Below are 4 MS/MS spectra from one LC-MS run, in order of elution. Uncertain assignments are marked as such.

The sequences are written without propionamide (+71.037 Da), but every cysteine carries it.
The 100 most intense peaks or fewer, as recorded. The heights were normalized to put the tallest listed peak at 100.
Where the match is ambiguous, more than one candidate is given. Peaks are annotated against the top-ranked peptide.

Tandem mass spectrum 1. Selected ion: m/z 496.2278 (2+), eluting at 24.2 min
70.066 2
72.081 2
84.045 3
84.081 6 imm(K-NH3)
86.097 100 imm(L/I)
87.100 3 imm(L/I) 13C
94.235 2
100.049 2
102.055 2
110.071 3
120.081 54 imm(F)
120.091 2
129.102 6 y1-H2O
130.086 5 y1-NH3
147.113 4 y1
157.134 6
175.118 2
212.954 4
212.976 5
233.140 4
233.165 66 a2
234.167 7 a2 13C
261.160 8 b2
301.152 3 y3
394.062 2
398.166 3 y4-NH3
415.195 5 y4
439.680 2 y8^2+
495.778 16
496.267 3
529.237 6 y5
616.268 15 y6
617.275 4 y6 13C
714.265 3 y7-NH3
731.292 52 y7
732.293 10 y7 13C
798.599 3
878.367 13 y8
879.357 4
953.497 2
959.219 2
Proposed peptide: LFDSNND(-18.01)GK
Estimated confidence: fairly confident, 85%

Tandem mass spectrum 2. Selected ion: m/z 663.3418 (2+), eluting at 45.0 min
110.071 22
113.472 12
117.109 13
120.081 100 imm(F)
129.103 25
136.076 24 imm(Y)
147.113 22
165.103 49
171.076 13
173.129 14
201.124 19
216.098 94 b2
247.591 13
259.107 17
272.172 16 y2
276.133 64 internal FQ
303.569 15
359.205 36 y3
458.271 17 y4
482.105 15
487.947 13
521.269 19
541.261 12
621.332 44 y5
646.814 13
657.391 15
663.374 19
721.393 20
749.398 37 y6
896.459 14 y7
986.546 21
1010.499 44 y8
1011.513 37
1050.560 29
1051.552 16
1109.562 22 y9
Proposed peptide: TNVNFQYVSPR selected as M+1
Estimated confidence: fairly confident, 90%

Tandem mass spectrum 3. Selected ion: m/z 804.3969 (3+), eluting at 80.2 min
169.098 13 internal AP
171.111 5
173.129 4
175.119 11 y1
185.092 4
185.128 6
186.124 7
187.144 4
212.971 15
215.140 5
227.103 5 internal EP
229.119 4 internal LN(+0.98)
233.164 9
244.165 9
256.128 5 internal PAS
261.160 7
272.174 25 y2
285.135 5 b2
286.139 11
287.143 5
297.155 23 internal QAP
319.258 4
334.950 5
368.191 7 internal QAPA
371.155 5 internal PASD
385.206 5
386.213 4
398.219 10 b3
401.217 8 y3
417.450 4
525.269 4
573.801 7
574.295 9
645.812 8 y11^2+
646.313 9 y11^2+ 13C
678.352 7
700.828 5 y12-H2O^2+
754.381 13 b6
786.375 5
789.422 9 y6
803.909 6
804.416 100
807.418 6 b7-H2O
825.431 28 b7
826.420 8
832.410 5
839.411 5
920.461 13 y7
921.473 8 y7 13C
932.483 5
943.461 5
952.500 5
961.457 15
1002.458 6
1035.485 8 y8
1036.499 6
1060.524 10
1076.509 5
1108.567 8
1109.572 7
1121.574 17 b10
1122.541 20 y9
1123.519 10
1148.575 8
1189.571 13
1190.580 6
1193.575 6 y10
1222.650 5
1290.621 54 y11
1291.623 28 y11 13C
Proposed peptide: FHILN(+0.98)QAPAQPASDMFQLEPR
Estimated confidence: tentative, 60%
Other contenders: FHILNQ(+0.98)APAQPASDMFQLEPR (doubtful, 35%)
Too few site-determining ions to place the modification firmly.

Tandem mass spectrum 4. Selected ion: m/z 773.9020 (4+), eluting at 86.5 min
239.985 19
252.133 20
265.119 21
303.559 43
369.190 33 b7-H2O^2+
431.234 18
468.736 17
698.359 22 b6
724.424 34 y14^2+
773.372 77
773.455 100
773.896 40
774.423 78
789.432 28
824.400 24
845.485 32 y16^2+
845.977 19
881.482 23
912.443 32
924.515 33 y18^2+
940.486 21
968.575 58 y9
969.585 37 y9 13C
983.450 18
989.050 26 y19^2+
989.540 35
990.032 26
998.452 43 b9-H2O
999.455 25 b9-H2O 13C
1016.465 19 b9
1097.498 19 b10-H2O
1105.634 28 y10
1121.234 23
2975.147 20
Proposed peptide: HFLQATGCSVESALEAASLHPAQLLGLEK selected as M+1
Estimated confidence: fairly confident, 90%

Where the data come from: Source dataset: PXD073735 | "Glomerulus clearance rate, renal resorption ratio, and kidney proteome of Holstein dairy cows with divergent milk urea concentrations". In terms of species, the sample is from Bos taurus. Recorded for this sample: strain: German Holstein; material: kidney cortex and medulla; medium: total mixed ration, 15% crude protein. Digest: trypsin. Acquisition instrument: Q Exactive HF.